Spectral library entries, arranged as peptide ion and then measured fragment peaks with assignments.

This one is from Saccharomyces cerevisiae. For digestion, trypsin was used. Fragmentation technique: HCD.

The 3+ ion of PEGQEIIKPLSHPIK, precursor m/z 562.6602
(101.071,49) = Imm-Q
(102.055,50) = Imm-E
(110.072,215) = Imm-H
(120.081,107)
(129.103,585) = y(1)-H2O
(130.087,153) = y(1)-NH3
(136.076,337)
(147.113,301) = y(1)
(172.072,108)
(175.120,66)
(183.150,94)
(185.165,56)
(186.088,48)
(199.108,141) = a(2)
(199.182,53)
(201.124,111)
(204.136,51)
(213.160,57)
(223.109,476)
(227.103,129) = b(2)
(229.120,69)
(244.166,59)
(245.169,66)
(248.161,132)
(249.160,140)
(251.103,100)
(260.196,91) = y(2)
(286.140,160)
(315.130,117) = EGQ internal
(336.120,223)
(357.251,143) = y(3)
(362.205,104)
(376.197,65)
(388.211,441)
(396.241,59) = y(7)^2+
(412.182,68) = b(4)
(421.210,159)
(435.237,64) = PLSH internal
(436.737,915)
(437.238,1000)
(449.203,88)
(475.002,53)
(537.275,53)
(541.228,153) = b(5)
(544.274,50)
(545.263,47)
(549.321,114)
(581.346,56) = y(5)
(626.312,48) = a(6)
(654.311,157) = b(6)
(678.359,146)
(730.433,57) = y(13)^2+
(775.412,588)
(788.420,67)
(791.483,362) = y(7)
(795.442,79)
(807.436,49)
(864.395,132)
(865.386,75)
(872.466,318)
(903.453,78)
(919.573,96) = y(8)
(1028.542,67)
(1032.654,47) = y(9)
Certainty: almost certain, 99%